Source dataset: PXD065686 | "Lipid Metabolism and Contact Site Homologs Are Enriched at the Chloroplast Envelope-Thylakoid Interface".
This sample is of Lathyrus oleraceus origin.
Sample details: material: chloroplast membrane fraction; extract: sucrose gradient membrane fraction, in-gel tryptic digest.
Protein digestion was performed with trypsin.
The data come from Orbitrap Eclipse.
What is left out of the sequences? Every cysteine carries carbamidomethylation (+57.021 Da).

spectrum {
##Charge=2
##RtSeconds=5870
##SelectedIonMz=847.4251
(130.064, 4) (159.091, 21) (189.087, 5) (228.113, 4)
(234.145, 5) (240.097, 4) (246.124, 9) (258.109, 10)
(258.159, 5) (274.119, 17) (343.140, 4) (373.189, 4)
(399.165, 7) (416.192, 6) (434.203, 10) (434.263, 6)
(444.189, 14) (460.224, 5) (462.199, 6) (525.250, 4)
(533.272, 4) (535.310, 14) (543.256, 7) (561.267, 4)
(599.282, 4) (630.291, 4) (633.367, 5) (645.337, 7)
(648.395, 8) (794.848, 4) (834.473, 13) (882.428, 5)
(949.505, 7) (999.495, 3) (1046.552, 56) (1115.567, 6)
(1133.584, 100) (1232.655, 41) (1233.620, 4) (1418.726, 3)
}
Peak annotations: 234.145 (y2), 434.263 (y4), 535.310 (y5), 648.395 (y6), 834.473 (y7), 949.505 (y8), 1046.552 (y9), 1133.584 (y10), 1232.655 (y11), 1418.726 (y12), 189.087 (b2), 462.199 (b4), 561.267 (b5), 1115.567 (y10-H2O), 258.109 (b3-H2O), 444.189 (b4-H2O), 543.256 (b5-H2O), 630.291 (b6-H2O), 434.203 (a4), 533.272 (a5), 246.124 (int(SW-CO)), 274.119 (int(SW)), 373.189 (int(SWV)), 399.165 (int(PDW)), 159.091 (imm(W))
Best hit: TSSWVSPDWLTSLSK [near certain, 99%]
PTMs: none
Calculated mass: 1692.8359 Da
Cleavages seen: 11 of 14
Protein's organism: Pisum sativum
Stretches of unproven order: T1-S2, S12-L13, S14-K15